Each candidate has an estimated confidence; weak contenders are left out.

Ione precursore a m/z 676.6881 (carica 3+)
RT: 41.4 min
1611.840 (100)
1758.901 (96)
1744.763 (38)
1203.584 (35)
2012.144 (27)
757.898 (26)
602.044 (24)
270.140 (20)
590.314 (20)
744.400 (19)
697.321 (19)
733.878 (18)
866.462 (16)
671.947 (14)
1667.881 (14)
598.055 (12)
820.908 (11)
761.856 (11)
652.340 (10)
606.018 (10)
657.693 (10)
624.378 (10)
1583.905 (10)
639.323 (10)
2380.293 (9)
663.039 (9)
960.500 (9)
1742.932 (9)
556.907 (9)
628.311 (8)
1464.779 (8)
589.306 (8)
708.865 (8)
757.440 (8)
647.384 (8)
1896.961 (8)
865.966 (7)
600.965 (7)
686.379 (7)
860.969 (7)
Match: FPPPNVPGPRFPPPNFPGP
Match confidence: 35%
Runners-up: n/a
Fragment annotation: 1611.84 b15, 1758.90 b16, 270.14 y3, 652.34 b6, 628.31 y6

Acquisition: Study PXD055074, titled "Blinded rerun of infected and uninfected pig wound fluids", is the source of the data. Species of origin: Sus scrofa domesticus. Protease: trypsin. MS instrument: timsTOF HT.